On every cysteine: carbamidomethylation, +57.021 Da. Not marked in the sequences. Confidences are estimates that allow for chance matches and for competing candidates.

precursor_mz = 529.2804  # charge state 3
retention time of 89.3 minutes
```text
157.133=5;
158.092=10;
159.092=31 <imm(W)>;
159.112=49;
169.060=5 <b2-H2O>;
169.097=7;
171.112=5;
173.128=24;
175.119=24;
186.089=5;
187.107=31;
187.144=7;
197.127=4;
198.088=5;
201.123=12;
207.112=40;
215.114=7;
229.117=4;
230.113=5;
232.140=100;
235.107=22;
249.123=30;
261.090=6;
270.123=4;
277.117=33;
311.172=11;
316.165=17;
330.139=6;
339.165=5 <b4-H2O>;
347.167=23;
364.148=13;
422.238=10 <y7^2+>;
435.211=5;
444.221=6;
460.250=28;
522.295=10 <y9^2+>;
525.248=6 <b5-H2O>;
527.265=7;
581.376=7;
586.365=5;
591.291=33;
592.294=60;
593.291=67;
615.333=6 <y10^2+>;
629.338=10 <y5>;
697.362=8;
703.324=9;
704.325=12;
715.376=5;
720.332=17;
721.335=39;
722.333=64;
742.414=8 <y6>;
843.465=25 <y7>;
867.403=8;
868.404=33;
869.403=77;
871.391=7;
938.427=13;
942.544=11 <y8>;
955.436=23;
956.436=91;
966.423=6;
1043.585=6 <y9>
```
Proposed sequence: EGGLWTVTLNRPDK, probable, 90%
PTMs: none | Theoretical neutral mass: 1584.8260 Da | Cleavages seen: 6 of 13 | Protein match: Enoyl-CoA hydratase/isomerase family protein (SPO3439, Q5LMX3) | Location: 7-20 | Protein's organism: Ruegeria pomeroyi | Precursor neutral mass: 1584.819 Da | Residues the ladder does not order: E1-L4, N10-K14

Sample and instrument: Species in the dataset: Alteromonas macleodii and Ruegeria pomeroyi DSS-3. The proteins were cleaved with trypsin. The spectra were recorded on Orbitrap Fusion.